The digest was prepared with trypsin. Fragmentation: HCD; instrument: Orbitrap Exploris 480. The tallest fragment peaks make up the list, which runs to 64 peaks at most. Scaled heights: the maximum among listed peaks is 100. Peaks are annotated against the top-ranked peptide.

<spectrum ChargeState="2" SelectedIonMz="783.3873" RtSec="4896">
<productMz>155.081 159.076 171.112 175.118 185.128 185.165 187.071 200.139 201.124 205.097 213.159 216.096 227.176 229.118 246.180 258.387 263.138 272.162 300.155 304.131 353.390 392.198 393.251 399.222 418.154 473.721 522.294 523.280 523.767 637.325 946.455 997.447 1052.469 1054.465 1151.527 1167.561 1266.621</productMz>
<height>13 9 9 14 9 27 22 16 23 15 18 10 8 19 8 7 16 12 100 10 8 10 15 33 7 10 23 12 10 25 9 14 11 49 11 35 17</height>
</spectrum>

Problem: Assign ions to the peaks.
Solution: 246.18: y2 +VK | 393.25: y3 +F | 522.29: y4 +E | 637.33: y5 +N[Deamidated] | 997.45: y9 | 1054.47: y10 +G | 1167.56: y11 +L | 1266.62: y12 +V | 187.07: b2 +DA | 300.16: b3 +I | 399.22: b4 +V | 159.08: a2 | 272.16: a3 | 171.11: int. LG | 185.13: int. AI | 185.17: int. IV-CO | 213.16: int. IV

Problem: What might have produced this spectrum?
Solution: DAIVLGGSTDN[Deamidated]EFVK 98%

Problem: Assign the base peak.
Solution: m/z 300.155: b3, the first 3 residues (DAI), charge 1+.

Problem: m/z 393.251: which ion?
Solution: At m/z 393.251 the ion is y3, which denotes the last 3 residues (FVK), charge 1+.

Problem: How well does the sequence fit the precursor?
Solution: Referenced to the computed m/z of 783.3883, the error is -1.3 ppm.